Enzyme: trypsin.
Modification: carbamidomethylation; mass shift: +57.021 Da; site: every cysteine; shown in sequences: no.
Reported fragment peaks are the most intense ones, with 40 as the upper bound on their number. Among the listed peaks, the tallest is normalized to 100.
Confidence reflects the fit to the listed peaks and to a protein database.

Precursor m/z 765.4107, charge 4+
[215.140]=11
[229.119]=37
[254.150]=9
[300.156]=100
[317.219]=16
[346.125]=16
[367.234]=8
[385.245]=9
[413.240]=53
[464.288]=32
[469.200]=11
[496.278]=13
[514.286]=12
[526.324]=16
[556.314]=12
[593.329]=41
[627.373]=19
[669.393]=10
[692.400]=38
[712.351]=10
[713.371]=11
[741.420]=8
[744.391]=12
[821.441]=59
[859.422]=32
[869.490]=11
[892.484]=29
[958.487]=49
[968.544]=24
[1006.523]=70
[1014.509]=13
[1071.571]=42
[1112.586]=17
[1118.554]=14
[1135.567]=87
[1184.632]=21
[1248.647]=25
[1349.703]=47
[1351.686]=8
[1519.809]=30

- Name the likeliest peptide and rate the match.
  DIAILTGGQVISEELGLTLENAEVEFLGK [99%]

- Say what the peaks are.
  y3 317.22; y4 464.29; y5 593.33; y6 692.40; y7 821.44; y8 892.48; y9 1006.52; y10 1135.57; y11 1248.65; y12 1349.70; y14 1519.81; b2 229.12; b3 300.16; b4 413.24; b5 526.32; b6 627.37; b8 741.42; b10 968.54; a4 385.25; internal LT 215.14; internal SEE 346.13
Probably co-isolated: EELDLIITNALIVDYTGIYK, 3+, precursor 766.08. Ions: b6 713.37; y6 744.39; y7 859.42; y8 958.49; y9 1071.57; b10 1112.59